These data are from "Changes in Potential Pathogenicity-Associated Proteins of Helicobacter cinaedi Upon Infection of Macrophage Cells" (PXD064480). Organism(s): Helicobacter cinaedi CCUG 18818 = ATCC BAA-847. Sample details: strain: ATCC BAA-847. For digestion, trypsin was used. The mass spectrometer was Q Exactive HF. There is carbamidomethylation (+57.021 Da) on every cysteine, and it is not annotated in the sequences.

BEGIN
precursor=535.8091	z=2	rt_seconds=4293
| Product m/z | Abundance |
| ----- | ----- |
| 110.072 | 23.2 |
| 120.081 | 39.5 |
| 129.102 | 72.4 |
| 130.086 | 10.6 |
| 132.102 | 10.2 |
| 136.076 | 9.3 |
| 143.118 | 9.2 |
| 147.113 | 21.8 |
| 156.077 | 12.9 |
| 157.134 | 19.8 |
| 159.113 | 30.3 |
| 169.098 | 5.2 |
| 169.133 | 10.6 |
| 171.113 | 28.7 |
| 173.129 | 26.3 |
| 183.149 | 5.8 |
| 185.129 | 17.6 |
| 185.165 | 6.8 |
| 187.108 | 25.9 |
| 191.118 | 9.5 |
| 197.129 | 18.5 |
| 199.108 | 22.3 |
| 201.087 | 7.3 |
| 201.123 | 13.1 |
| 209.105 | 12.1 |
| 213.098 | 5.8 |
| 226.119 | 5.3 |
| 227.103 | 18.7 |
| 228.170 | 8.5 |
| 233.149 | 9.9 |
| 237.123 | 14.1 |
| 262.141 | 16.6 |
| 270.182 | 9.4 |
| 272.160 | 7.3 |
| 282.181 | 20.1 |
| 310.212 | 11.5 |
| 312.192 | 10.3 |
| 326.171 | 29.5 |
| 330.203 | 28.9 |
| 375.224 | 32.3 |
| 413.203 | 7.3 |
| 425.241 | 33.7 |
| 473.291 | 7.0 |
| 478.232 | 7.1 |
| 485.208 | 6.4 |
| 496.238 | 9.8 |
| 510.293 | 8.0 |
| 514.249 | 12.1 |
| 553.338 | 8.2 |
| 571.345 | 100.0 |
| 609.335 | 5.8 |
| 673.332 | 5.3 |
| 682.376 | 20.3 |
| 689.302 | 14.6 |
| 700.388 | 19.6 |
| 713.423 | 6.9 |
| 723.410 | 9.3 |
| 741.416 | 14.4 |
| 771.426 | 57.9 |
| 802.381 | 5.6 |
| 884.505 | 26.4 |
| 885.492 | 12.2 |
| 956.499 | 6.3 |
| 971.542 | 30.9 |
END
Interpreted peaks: 147.113 y1 | 262.141 y2 | 375.224 y3 | 571.345 y5 | 700.388 y6 | 771.426 y7 | 884.505 y8 | 971.542 y9 | 187.108 b2 | 129.102 y1-H2O | 130.086 y1-NH3 | 553.338 y5-H2O | 682.376 y6-H2O | 169.098 b2-H2O | 282.181 b3-H2O | 159.113 a2 | 272.160 int. SLA | 310.212 int. PVL | 326.171 int. EPV | 425.241 int. PVLD
Proposed sequence: VSLAEPVLDK
Posterior probability: 0.99
Modifications: none
Formula: C48H83N11O16
Bonds covered: 8 of 9
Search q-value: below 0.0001
Order not shown by the fragments: P6-V7